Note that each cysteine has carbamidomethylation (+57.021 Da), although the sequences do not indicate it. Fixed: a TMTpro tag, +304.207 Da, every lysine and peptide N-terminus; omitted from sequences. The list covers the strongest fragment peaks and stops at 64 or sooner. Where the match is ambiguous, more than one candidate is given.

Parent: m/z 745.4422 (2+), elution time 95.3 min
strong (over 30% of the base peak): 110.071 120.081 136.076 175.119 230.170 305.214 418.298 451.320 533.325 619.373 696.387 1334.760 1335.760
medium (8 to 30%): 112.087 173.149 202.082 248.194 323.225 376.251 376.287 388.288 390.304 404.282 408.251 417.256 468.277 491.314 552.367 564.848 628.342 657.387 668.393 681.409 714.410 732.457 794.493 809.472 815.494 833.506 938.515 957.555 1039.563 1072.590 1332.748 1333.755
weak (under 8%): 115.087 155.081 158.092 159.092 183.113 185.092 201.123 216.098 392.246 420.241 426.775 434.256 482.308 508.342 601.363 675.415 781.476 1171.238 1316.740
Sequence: LDYLETK [0.99]
Modifications: only the fixed ones
Formula: C56[13C]14H114N10[15N]4O20
Mass error: +0.9 ppm
Bond coverage: 6 of 6
Protein: Protocadherin Fat 1 (FAT1, Q14517)
Position in protein: 210-216
Species: Homo sapiens
Measured neutral mass: 1488.870 Da
Stretches of unproven order: none
Assigned peaks:
| m/z | ion |
|---|---|
| 136.076 | imm(Y) |
| 305.214 | whole tag |
| 390.304 | a1 |
| 418.298 | b1 |
| 451.320 | y1 |
| 533.325 | b2 |
| 552.367 | y2 |
| 668.393 | a3 |
| 681.409 | y3 |
| 696.387 | b3 |
| 781.476 | a4 |
| 794.493 | y4 |
| 809.472 | b4 |
| 938.515 | b5 |
| 957.555 | y5 |
| 1039.563 | b6 |
| 1072.590 | y6 |

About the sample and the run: The sample is from Homo sapiens. Enzyme used for proteolysis: trypsin. Peptides were fragmented with HCD and the spectra were recorded on Orbitrap Exploris 480.